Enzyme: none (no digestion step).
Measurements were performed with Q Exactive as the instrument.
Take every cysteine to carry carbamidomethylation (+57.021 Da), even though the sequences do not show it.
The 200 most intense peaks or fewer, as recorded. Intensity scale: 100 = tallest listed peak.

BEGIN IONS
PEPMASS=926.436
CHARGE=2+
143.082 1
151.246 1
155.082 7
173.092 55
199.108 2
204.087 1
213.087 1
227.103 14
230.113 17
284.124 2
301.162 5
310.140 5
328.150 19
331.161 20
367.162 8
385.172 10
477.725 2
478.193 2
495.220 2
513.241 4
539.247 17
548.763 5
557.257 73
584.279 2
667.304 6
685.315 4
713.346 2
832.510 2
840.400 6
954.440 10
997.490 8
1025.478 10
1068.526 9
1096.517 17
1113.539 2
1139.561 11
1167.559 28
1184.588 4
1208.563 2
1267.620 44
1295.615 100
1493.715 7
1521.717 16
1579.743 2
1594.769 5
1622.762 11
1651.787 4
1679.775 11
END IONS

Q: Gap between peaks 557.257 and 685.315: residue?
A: It works out to 128.058, which fits glutamine (Q) (residue mass 128.059).

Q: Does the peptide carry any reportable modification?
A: No modification to report.

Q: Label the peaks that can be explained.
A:
int AA 143.082
y2-H2O 155.082
y2 173.092
int PE-CO 199.108
int PE 227.103
y3 230.113
b3 301.162
int PET-H2O 310.140
int PET 328.150
y4 331.161
int PETG 385.172
b9^2 513.241
y6-H2O 539.247
b10^2 548.763
y6 557.257
b11^2 584.279
y7-H2O 667.304
y7 685.315
b7 840.400
b8 954.440
a9 997.490
b9 1025.478
a10 1068.526
b10 1096.517
a11 1139.561
b11 1167.559
a12 1267.620
b12 1295.615
a14 1493.715
b14 1521.717
a15 1594.769
b15 1622.762
a16 1651.787
b16 1679.775

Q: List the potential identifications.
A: SGRFTYQNAAAQPETGPG (prob. 0.99)

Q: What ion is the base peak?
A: At m/z 1295.615 the ion is b12, which denotes the first 12 residues (SGRFTYQNAAAQ), charge 1+.

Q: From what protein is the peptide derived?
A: Tumor necrosis factor receptor superfamily member 10B (Tnfrsf10b, Q9QZM4, Mus musculus), residues 359 to 376.

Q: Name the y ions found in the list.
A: y2, y3, y4, y6 and y7.